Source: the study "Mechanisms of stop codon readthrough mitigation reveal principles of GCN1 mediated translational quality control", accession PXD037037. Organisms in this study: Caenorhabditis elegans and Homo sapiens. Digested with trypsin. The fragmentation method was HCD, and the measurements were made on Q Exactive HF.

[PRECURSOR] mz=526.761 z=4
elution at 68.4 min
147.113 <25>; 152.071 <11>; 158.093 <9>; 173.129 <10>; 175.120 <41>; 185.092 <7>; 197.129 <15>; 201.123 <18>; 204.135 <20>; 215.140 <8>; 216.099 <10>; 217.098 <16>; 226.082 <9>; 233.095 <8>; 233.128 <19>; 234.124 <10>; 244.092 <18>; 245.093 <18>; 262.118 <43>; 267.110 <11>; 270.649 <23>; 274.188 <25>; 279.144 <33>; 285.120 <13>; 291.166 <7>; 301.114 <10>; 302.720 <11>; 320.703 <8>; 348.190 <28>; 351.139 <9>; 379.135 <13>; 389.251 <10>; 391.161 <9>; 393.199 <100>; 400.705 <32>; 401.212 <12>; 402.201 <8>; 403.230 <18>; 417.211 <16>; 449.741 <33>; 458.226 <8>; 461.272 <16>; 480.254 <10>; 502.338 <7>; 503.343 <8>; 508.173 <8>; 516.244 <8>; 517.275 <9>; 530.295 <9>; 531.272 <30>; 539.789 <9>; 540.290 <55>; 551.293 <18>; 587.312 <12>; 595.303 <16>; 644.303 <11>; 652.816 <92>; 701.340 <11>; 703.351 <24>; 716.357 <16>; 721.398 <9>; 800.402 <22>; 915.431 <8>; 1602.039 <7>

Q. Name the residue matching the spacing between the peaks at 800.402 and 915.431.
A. The residue matching the gap of 115.029 is aspartate (D), residue mass 115.027.

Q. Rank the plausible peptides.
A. RREDLDIYQDPYHEVR
Assignment confidence: secure
Could also be: nothing close

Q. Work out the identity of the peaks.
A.
b6++: 393.199
b10++: 652.816
y4: 540.290
y1: 175.120
b4++: 279.144
b7++: 449.741
y6++: 400.705
b8++: 531.272
y2: 274.188
y5: 703.351
y4++: 270.649
y6: 800.402
int(QD): 244.092
y3: 403.230
b9++: 595.303
b11++: 701.340
int(HE): 267.110
b10-NH3++: 644.303
int(QD-CO): 216.099
y1-NH3: 158.093
y7: 915.431

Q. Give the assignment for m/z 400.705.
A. You are looking at y6++ at m/z 400.705, which corresponds to the last 6 residues (PYHEVR), charge 2+.